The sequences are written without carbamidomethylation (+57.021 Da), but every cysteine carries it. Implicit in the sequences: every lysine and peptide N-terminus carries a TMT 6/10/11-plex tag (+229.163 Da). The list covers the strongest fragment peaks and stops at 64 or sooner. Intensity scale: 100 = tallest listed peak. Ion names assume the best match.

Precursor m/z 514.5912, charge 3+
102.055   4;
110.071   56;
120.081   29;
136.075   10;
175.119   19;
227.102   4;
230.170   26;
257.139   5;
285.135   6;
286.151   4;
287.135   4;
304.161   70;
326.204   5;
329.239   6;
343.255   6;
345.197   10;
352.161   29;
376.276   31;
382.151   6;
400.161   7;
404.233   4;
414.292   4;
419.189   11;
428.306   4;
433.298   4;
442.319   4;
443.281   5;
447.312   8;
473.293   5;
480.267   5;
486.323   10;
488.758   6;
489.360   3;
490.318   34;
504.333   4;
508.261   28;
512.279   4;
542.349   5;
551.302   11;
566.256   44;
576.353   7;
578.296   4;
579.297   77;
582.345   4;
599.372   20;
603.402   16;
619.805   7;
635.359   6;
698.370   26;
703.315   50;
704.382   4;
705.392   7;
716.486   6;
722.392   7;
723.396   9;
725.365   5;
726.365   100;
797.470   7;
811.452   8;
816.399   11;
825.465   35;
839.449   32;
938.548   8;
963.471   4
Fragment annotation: {"175.119": "y1 +R", "304.161": "y2 +E", "419.189": "y3 +D", "566.256": "y4 +F", "703.315": "y5 +H", "352.161": "y5++", "816.399": "y6 +I", "963.471": "y7 +F", "345.197": "b1 +D", "508.261": "b2 +Y", "579.297": "b3 +A", "726.365": "b4 +F", "839.449": "b5 +I", "488.758": "b6++ +H", "619.805": "b8++ +FD", "286.151": "y2-H2O", "287.135": "y2-NH3", "480.267": "a2", "551.302": "a3", "698.370": "a4", "811.452": "a5", "257.139": "HF-CO internal", "285.135": "HF internal", "400.161": "HFD internal", "102.055": "immonium E", "110.071": "immonium H", "120.081": "immonium F", "136.075": "immonium Y", "230.170": "cleaved tag"}
Match: DYAFIHFDER
Chance of being right: 99%
Elemental formula: C69[13C]4H101N16[15N]O20
Precursor mass error: +0.3 ppm
Intensity explained: 70%
Cleavages seen: 9 of 9
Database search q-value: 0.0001
Taxon: Felis catus
Order not fixed by the main ion series: none
Likely interfering peptide: VVNGPEILNK/3 at m/z 514.32, with y1 376.276, b2 428.306, y2 490.318, b3 542.349, b4 599.372, y3 603.402, y4 716.486, b6 825.465, b7 938.548

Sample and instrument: The sample comes from Felis catus. Recorded for this sample: material: kidney medulla. Proteolysis: trypsin. Data acquired on Orbitrap Fusion Lumos.